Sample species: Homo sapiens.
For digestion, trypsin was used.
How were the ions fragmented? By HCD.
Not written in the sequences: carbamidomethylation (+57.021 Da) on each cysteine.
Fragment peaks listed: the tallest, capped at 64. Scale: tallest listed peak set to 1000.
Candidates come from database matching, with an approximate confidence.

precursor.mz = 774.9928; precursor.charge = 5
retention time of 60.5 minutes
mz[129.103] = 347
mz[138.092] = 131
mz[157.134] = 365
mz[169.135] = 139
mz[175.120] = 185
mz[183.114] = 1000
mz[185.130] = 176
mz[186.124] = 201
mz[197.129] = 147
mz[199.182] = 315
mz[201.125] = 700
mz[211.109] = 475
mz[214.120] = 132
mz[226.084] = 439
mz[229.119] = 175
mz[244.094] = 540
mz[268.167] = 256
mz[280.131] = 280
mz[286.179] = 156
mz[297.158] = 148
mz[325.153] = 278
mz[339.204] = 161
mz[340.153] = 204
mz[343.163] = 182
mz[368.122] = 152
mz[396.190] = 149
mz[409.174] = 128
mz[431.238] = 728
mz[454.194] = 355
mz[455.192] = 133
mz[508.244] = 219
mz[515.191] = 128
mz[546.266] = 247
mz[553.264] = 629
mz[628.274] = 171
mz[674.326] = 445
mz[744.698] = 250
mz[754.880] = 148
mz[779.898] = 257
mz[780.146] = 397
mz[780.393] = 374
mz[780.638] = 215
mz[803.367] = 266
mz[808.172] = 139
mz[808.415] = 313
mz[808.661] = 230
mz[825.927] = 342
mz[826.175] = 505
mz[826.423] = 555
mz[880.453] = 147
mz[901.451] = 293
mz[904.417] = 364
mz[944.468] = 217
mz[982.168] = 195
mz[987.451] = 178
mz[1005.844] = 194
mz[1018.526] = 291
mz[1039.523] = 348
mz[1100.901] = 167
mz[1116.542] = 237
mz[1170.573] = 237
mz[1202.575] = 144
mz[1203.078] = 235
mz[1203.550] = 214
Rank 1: EVENVAITALEGLKGDLAGRYYKLSEM(+15.99)TEQDQQR (prob. 90%)
Formula: C165H268N46O59S; Theoretical neutral mass: 3869.9105 Da; Bond coverage: 15 of 33; From protein: Creatine kinase S-type, mitochondrial (CKMT2, P17540); Location: 187-220; Species: Homo sapiens; Neutral mass: 3869.928 Da
Assigned peaks:
431.238: y3+
201.125: a2+
553.264: b5-H2O+
211.109: b2-H2O+
674.326: y5+
904.417: y7+
454.194: b4-H2O+
1039.523: y27+++
901.451: y23+++
325.153: internal VEN-H2O
803.367: y6+
268.167: internal AIT-H2O
744.698: y18+++
546.266: y4+
1170.573: y20-CH4SO++
1116.542: y18++
1203.078: y20++ isotope
944.468: y24+++
340.153: b3-H2O+
982.168: y25+++
1005.844: y26+++
175.120: y1+
343.163: internal VEN
987.451: y15-NH3++
229.119: b2+
1100.901: y29+++
286.179: internal AIT
1202.575: y20++